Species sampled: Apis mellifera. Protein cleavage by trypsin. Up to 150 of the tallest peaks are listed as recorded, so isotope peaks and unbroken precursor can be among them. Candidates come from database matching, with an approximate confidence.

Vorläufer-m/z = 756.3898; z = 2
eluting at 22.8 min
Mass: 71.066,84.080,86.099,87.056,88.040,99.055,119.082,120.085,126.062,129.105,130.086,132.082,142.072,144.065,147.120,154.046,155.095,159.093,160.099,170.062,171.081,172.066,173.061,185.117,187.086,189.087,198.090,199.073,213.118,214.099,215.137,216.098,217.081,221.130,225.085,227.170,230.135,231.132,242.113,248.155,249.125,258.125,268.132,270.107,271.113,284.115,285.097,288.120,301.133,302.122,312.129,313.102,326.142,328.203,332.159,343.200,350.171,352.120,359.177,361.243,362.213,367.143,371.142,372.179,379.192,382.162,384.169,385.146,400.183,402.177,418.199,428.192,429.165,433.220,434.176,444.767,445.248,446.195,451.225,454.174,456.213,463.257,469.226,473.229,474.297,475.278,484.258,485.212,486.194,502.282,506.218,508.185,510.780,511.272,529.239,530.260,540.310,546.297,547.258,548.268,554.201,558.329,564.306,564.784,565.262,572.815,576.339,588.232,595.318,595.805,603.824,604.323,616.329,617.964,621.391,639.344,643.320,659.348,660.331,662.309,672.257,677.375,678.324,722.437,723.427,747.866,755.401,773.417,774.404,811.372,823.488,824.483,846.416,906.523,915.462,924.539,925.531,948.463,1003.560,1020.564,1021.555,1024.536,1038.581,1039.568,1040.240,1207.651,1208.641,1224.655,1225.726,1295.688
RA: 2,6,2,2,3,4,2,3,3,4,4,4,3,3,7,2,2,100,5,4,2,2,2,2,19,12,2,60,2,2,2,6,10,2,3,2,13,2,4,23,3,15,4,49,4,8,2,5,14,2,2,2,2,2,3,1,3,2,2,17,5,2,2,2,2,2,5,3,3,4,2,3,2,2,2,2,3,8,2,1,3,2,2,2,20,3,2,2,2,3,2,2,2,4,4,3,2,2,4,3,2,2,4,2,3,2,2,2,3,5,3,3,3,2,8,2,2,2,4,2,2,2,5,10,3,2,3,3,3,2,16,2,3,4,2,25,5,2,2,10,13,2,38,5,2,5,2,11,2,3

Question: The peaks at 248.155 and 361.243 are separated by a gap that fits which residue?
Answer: The spacing comes out at 113.088. That corresponds to leucine or isoleucine (L/I), residue mass 113.084.

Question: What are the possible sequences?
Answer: DTAWNTTTFLLTK
Assignment confidence: confident, 99%
Other possibilities: none

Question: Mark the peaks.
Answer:
ion	m/z
y2	248.155
y3	361.243
y5	621.391
y6	722.437
y7	823.488
y8	924.539
y9	1038.581
y10	1224.655
y11	1295.688
b2	217.081
b3	288.120
b5	588.232
y1-H2O	129.105
y1-NH3	130.086
y2-NH3	231.132
y8-H2O	906.523
y9-H2O	1020.564
y9-NH3	1021.555
y9-H2O(2+)	510.780
y9-NH3(2+)	511.272
y10-NH3	1207.651
y10-H2O(2+)	603.824
y10-NH3(2+)	604.323
y11-H2O(2+)	639.344
b2-H2O	199.073
b3-H2O	270.107
b6-NH3	672.257
a1	88.040
a2	189.087
p-NH3(2+)	747.866
int. NT-H2O	198.090
int. LT	215.137
int. NT	216.098
int. TF-CO	221.130
int. LL	227.170
int. TF	249.125
int. AW	258.125
int. WN	301.133
int. TTF-H2O	332.159
int. TTF	350.171
int. WNT-H2O	384.169
int. WNT	402.177
int. TTFL	463.257
immonium K-NH3	84.080
immonium L/I	86.099
immonium N	87.056
immonium W	159.093
immonium W 13C	160.099
b3-H2O 13C	271.113
y7 13C	824.483
y8 13C	925.531
y9 13C	1039.568
y10-NH3 13C	1208.641

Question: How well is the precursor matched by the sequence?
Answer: Calc. m/z 756.3907, error -1.1 ppm.

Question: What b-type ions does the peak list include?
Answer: b2, b3 and b5.